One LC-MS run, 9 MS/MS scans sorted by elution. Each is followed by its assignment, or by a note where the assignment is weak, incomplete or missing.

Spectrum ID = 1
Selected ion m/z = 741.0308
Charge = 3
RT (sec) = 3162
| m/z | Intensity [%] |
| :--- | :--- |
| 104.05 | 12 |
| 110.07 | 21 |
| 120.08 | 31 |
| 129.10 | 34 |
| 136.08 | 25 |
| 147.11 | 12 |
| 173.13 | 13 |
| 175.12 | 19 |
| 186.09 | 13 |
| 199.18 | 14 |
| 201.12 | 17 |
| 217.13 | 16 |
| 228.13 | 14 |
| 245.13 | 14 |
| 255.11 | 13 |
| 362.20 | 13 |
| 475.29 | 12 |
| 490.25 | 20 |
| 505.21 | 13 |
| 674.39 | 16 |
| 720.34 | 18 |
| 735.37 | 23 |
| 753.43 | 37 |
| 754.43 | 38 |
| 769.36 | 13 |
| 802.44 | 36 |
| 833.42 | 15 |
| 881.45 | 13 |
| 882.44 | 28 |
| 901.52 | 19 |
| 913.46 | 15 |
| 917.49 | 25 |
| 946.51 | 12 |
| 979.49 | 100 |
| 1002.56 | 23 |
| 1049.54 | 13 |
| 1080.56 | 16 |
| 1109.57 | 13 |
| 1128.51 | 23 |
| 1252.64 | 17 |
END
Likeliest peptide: INSGHM[Oxidation]IGSTNLPFMELTNK as its M+1 isotope [85%]
Theoretical neutral mass: 2219.0715 Da | Precursor neutral mass: 2220.071 Da (M+1 peak) | Order taken from the database: I1-N2, S3-I7, G8-N11, M15-E16, T18-N19
Matched peaks:
m/z 104.05: Imm-M
m/z 110.07: Imm-H
m/z 120.08: Imm-F
m/z 129.10: y1-H2O
m/z 147.11: y1
m/z 228.13: b2
m/z 362.20: y3
m/z 475.29: y4
m/z 490.25: y8^2
m/z 505.21: internal PFME
m/z 735.37: y6
m/z 769.36: b7
m/z 882.44: y7
m/z 979.49: y8
m/z 1128.51: b11

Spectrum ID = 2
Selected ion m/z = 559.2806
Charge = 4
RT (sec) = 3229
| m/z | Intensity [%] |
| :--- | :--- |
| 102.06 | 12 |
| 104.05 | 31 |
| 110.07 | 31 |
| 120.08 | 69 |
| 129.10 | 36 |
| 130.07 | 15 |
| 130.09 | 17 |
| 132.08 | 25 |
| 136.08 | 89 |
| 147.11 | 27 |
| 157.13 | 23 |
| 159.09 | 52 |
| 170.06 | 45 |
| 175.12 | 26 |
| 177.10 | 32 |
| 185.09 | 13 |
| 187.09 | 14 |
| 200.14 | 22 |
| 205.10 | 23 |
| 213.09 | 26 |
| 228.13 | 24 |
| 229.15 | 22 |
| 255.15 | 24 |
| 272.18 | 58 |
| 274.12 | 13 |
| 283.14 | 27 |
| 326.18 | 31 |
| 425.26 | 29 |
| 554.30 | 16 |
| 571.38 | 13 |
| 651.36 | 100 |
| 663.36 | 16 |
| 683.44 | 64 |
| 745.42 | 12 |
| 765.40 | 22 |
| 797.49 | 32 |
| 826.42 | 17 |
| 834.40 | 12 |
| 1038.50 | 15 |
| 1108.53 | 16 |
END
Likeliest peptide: WIANLGHGIYPDMNPEHLR as its M+1 isotope [85%]
Theoretical neutral mass: 2232.0898 Da | Precursor neutral mass: 2233.093 Da (M+1 peak) | Order taken from the database: W1-Y10, P11-M13, H17-L18
Matched peaks:
m/z 102.06: Imm-E
m/z 104.05: Imm-M
m/z 110.07: Imm-H
m/z 136.08: Imm-Y
m/z 159.09: Imm-W
m/z 175.12: y1
m/z 185.09: internal PD-CO
m/z 200.14: internal NL-CO
m/z 213.09: internal PD
m/z 228.13: internal NL
m/z 272.18: a2
m/z 326.18: y5^2
m/z 425.26: y3
m/z 554.30: y4
m/z 651.36: y5
m/z 765.40: y6
m/z 1108.53: y9

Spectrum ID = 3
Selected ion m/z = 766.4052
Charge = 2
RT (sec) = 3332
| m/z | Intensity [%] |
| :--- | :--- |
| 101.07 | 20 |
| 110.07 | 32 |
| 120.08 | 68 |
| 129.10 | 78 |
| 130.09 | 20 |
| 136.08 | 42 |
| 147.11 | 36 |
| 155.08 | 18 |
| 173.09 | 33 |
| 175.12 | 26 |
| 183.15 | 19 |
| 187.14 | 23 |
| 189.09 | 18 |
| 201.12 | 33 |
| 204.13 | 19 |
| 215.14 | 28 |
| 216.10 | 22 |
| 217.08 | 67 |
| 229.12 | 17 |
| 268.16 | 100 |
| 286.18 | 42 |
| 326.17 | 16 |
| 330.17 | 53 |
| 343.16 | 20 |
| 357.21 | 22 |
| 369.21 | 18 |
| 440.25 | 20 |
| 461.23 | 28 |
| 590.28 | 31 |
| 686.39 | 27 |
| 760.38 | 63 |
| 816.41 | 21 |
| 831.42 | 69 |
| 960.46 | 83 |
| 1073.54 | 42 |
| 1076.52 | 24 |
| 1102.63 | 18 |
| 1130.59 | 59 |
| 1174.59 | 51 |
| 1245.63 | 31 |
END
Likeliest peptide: ATLATLEAGIENAEK as its M+1 isotope [99%]
Theoretical neutral mass: 1529.7937 Da | Precursor neutral mass: 1530.796 Da (M+1 peak) | Order taken from the database: A1-T2, G9-I10, N12-E14
Matched peaks:
m/z 129.10: y1-H2O
m/z 130.09: y1-NH3
m/z 147.11: y1
m/z 155.08: b2-H2O
m/z 173.09: b2
m/z 187.14: internal TL-CO
m/z 215.14: internal TL
m/z 268.16: b3-H2O
m/z 286.18: b3
m/z 330.17: y3-NH3
m/z 357.21: b4
m/z 440.25: b5-H2O
m/z 461.23: y4
m/z 590.28: y5
m/z 760.38: y7
m/z 831.42: y8
m/z 960.46: y9
m/z 1073.54: y10
m/z 1174.59: y11
m/z 1245.63: y12

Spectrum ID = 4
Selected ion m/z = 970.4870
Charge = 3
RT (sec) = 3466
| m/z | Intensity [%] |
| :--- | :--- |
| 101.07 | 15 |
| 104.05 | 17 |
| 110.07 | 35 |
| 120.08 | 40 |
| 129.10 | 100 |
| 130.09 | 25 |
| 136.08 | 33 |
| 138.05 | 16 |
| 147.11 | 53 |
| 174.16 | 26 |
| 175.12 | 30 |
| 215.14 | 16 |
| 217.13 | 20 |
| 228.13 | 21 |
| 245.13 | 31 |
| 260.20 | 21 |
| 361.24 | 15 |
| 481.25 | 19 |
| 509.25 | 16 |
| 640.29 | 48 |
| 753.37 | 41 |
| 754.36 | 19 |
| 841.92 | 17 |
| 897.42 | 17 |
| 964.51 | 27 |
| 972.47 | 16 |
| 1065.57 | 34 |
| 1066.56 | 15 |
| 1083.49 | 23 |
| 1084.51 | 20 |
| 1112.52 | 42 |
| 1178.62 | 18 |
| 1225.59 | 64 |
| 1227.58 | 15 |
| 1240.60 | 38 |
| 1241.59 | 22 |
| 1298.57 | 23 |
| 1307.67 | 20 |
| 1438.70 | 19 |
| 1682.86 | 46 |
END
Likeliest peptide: INSGHMIGSTNLPFMELTNKETMTLK as its M+2 isotope [99%]
Theoretical neutral mass: 2906.4340 Da | Precursor neutral mass: 2908.439 Da (M+2 peak) | Order taken from the database: I1-N2, S3-H5, G8-S9, T10-N11, P13-L17, N19-M23
Matched peaks:
m/z 104.05: Imm-M
m/z 110.07: Imm-H
m/z 120.08: Imm-F
m/z 129.10: y1-H2O
m/z 130.09: y1-NH3
m/z 147.11: y1
m/z 215.14: internal LT
m/z 217.13: internal PF-CO
m/z 228.13: b2
m/z 245.13: internal PF
m/z 260.20: y2
m/z 361.24: y3
m/z 481.25: a5
m/z 509.25: b5
m/z 640.29: b6
m/z 753.37: b7
m/z 841.92: y14^2
m/z 897.42: b9
m/z 964.51: y8
m/z 972.47: b18^2
m/z 1065.57: y9
m/z 1112.52: b11
m/z 1225.59: b12
m/z 1682.86: y14

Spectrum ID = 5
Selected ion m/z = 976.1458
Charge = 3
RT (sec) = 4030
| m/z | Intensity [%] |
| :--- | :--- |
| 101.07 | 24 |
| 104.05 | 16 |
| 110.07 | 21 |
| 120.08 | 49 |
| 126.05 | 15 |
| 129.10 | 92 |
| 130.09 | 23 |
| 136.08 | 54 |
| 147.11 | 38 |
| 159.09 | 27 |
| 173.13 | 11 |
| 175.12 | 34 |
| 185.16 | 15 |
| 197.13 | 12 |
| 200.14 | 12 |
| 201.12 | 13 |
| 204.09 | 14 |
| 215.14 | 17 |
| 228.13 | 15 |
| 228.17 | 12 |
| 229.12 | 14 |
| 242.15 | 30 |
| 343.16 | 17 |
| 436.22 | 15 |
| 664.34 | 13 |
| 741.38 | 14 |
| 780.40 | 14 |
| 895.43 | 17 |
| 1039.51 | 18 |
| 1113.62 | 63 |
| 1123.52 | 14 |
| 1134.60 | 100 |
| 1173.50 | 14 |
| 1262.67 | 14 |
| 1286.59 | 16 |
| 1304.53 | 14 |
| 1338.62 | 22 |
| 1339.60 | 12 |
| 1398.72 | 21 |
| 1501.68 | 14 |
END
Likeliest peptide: SVDRDVEEGADMLM[Oxidation]VKPGMAYLDIVR as its M+1 isotope [50%] or SVDRDVEEGADM[Oxidation]LMVKPGMAYLDIVR as its M+1 isotope [5%]
The peaks do not settle the modification site.
Precursor neutral mass: 2925.416 Da (M+1 peak)
Matched peaks, taking the likeliest candidate:
m/z 104.05: Imm-M
m/z 136.08: Imm-Y
m/z 175.12: y1
m/z 1134.60: y10
m/z 1173.50: b11
m/z 1262.67: y11
m/z 1304.53: b12

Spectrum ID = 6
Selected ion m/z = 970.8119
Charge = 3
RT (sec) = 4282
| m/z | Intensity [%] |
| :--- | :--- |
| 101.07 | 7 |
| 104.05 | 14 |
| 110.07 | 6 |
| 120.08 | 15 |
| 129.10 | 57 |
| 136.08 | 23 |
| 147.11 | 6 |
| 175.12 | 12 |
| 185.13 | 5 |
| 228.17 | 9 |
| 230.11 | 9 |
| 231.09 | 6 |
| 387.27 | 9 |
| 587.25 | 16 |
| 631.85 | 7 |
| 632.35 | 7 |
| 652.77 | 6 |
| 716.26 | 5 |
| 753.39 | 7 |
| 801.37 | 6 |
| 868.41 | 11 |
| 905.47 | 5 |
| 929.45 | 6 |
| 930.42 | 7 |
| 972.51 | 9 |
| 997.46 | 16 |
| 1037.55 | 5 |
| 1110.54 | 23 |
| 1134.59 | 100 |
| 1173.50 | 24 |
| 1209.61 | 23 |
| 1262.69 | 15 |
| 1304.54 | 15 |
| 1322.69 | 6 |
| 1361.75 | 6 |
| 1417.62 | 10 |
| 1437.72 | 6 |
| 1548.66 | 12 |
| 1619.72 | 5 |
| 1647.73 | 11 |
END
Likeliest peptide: SVDRDVEEGADMLMVKPGMAYLDIVR as its M+1 isotope [90%]
Theoretical neutral mass: 2908.4133 Da | Precursor neutral mass: 2909.414 Da (M+1 peak) | Order taken from the database: S1-E7, G9-D11, G18-D23, I24-V25
Matched peaks:
m/z 104.05: Imm-M
m/z 136.08: Imm-Y
m/z 175.12: y1
m/z 228.17: internal VK
m/z 387.27: y3
m/z 587.25: b11^2
m/z 631.85: y11^2
m/z 632.35: y11^2 iso1
m/z 652.77: b12^2
m/z 801.37: b7
m/z 930.42: b8
m/z 1037.55: y9
m/z 1110.54: y20-H2O^2
m/z 1134.59: y10
m/z 1173.50: b11
m/z 1262.69: y11
m/z 1304.54: b12
m/z 1361.75: y12
m/z 1417.62: b13
m/z 1548.66: b14
m/z 1647.73: b15

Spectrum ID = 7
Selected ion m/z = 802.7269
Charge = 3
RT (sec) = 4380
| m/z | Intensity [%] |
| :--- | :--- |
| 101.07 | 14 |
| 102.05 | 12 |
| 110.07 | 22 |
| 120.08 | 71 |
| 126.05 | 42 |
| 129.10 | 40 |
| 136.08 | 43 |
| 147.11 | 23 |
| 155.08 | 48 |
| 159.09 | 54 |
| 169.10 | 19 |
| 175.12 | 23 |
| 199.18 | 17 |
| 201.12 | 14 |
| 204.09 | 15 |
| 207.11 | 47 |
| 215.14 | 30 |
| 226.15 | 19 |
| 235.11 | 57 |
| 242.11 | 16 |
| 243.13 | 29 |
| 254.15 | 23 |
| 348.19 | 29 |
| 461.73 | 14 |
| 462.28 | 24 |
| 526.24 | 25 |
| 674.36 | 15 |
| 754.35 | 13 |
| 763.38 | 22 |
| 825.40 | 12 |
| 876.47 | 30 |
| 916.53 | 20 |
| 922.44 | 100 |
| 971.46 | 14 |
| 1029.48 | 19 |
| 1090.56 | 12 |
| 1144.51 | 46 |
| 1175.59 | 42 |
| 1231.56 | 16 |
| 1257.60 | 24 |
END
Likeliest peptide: GSLM[Oxidation]ITEGDPLTPGVPAIDGMYR [90%]
Theoretical neutral mass: 2405.1607 Da | Precursor mass error: -0.8 ppm | Precursor neutral mass: 2405.159 Da | Order taken from the database: G1-T12, P13-V15, I18-D19, G20-Y22
Matched peaks:
m/z 102.05: Imm-E
m/z 136.08: Imm-Y
m/z 175.12: y1
m/z 254.15: internal PGV
m/z 461.73: y8^2
m/z 526.24: y4
m/z 754.35: y6
m/z 825.40: y7
m/z 922.44: y8
m/z 1175.59: y11

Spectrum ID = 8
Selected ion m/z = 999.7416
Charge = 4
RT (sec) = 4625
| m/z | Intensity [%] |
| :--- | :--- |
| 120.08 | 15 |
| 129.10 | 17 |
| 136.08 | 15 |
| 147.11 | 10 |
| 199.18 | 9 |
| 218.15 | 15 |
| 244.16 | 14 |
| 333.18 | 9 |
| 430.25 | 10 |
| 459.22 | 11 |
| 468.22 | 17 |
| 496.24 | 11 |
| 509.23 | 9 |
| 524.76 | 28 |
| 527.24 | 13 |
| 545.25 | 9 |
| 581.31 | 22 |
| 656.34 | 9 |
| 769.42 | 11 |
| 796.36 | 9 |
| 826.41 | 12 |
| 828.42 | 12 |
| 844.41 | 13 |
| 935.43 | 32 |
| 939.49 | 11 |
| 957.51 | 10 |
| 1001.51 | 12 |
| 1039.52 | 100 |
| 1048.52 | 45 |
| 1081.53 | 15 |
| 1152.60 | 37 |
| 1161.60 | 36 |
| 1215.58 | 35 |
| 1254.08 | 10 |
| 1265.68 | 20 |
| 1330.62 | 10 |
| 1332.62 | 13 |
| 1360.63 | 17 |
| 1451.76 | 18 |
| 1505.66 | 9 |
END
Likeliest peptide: AM[Oxidation]SRPFGTALLIGGVDDDGPQLWHLDPSGTYTLYDAK as its M+2 isotope [90%]
Theoretical neutral mass: 3992.9255 Da | Precursor neutral mass: 3994.937 Da (M+2 peak) | Order taken from the database: A1-A9, G13-D18, G19-L25, P27-L33
Matched peaks:
m/z 120.08: Imm-F
m/z 129.10: y1-H2O
m/z 136.08: Imm-Y
m/z 147.11: y1
m/z 218.15: y2
m/z 333.18: y3
m/z 459.22: b9-H2O^2
m/z 468.22: b9^2
m/z 496.24: y4
m/z 524.76: b10^2
m/z 581.31: b11^2
m/z 935.43: b9
m/z 1048.52: b10
m/z 1081.53: y19^2
m/z 1161.60: b11
m/z 1215.58: y11
m/z 1330.62: y12
m/z 1360.63: y25^2

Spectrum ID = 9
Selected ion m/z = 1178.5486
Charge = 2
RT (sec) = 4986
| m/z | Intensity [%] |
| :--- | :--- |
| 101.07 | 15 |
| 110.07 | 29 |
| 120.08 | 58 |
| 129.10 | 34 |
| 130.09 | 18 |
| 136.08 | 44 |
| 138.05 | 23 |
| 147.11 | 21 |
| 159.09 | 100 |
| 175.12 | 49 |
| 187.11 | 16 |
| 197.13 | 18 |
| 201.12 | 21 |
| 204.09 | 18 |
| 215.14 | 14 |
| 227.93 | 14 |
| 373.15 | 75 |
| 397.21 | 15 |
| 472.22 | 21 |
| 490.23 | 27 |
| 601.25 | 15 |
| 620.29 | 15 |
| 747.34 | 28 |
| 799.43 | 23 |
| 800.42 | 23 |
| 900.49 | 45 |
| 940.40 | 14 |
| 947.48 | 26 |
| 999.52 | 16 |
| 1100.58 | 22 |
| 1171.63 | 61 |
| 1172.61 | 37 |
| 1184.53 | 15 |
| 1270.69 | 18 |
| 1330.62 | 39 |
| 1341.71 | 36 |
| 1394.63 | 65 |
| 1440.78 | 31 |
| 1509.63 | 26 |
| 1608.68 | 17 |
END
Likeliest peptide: DAWVFGAVDPNSGTATLM[Oxidation]EMAR as its M+1 isotope [45%] or DAWVFGAVDPNSGTATLMEM[Oxidation]AR as its M+1 isotope [10%]
The peaks do not settle the modification site.
Precursor neutral mass: 2355.083 Da (M+1 peak)
Matched peaks, taking the likeliest candidate:
m/z 120.08: Imm-F
m/z 159.09: Imm-W
m/z 175.12: y1
m/z 373.15: b3
m/z 472.22: b4
m/z 747.34: b7
m/z 1394.63: y13

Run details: Species sampled: Halichondria panicea. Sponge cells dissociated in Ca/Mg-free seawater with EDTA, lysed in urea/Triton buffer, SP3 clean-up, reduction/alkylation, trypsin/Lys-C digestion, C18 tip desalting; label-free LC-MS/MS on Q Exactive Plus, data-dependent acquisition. Sample conditions: material: dissociated sponge cells. The sample was digested using trypsin. Instrument used: Q Exactive Plus. Fragmentation used: HCD.